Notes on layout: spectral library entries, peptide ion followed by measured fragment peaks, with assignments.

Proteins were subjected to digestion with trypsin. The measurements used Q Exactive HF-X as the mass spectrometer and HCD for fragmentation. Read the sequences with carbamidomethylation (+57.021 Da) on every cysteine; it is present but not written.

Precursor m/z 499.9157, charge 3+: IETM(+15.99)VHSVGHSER
948.489/1171
908.443/1705 [y8]
820.392/3630
802.379/914
771.379/2114 [y7]
764.349/1101
760.404/976
692.823/2318 [y12^2]
686.364/1613
684.341/1105 [y6]
683.819/1844 [y12-18^2]
660.823/1666 [y12-64^2]
653.336/10000
652.835/9136
651.817/1780
644.821/3867
644.321/3848
635.812/1750
628.304/3843 [y11^2]
596.312/4683
595.813/2306
587.307/2998
586.805/2705
585.280/2482 [y5]
578.297/1932
577.302/2002
574.342/1083
541.341/1123
531.287/2778
505.734/949
494.940/2766
494.236/1093 [parent-17^3]
481.842/1263
475.263/3486
474.745/1426
473.228/955
454.728/1497 [y8^2]
432.218/941
426.204/908
418.596/1367
357.181/2556
331.203/3706
325.166/1076
312.181/1202
300.949/2371
248.164/1152
244.096/2681
243.137/2068 [b2]
240.138/1119
231.102/1026
228.137/2581
217.004/1812
216.100/948
215.142/4172 [a2]
211.110/961
183.115/1128
175.121/2039 [y1]
167.083/1010
147.115/2432
136.063/2014
130.088/1195
129.104/9604
110.073/1202 [imm H]
102.057/1387 [imm E]
Assignment confidence: high, 99%

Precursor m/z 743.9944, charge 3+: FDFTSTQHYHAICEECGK
1375.618/1431
1275.658/953
1274.569/3179
1147.617/4407
1146.610/1355
1145.524/3288
1103.468/852 [y9]
1058.493/1046
1046.567/3829
1045.568/1705
1041.949/1657 [y17^2]
1015.427/2044
984.437/2534 [y16^2]
966.416/919 [y8]
943.462/1556
910.900/2975 [y15^2]
900.397/855
895.377/825 [y7]
860.876/2637 [b14-17^2]
860.359/2763
816.859/948 [y13^2]
782.288/1163 [y6]
780.398/1239
734.886/2660
731.460/823
726.374/1955
725.876/783
702.308/874 [y11^2]
686.870/6539
677.864/1223
666.356/1016
656.959/776
629.337/1667
617.373/1037
503.289/1162
493.215/843 [y4]
489.310/927
441.216/990
410.177/776 [b3]
390.204/1932
376.224/2300
364.170/1252 [y3]
341.181/1077
340.166/2125
326.176/1056
323.140/1184
305.186/1685
263.106/4127 [b2]
235.111/2700 [a2]
234.148/1797
231.099/835
226.122/1205
217.101/1163
215.142/2414
212.106/1351
197.131/1702
187.146/2660
184.111/956
171.115/1212
147.115/1304 [y1]
143.120/1108
129.104/1265 [y1-18]
120.083/10000 [imm F]
101.073/2008 [imm Q]
Assignment confidence: high, 99%

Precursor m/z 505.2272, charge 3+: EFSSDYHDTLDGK
892.434/232
882.451/7326
864.441/1283
847.413/193
811.412/5436
793.393/265
785.392/231 [y7]
759.398/237
758.395/189
749.415/469
713.405/346
698.327/4264
648.327/360 [y6]
619.278/750 [y11^2]
611.294/888
602.342/712
585.313/249
575.760/510 [y10^2]
552.219/324
532.244/341 [y9^2]
531.303/342
497.264/4767
496.773/669
488.262/288
480.252/1088
474.731/394 [y8^2]
474.243/261
437.190/191
409.214/1252
403.206/321
400.261/231
398.210/318
393.200/265 [y7^2]
334.146/207
319.166/192 [y3]
313.228/1081
298.180/191
296.200/321
295.217/578
290.125/312
285.232/233
262.143/1620
259.111/262 [b2-18]
251.154/370
249.127/408 [a2]
244.132/244
231.116/1447
226.122/359
223.159/335
204.137/1041 [y2]
200.142/1213
197.168/547
191.121/215
183.116/1377
182.131/480
157.136/244
155.120/829
147.115/2154 [y1]
136.078/366 [imm Y]
130.088/1091 [y1-17]
129.104/10000 [y1-18]
120.083/1697 [imm F]
110.073/806 [imm H]
101.109/660 [imm K]
Assignment confidence: high, 99%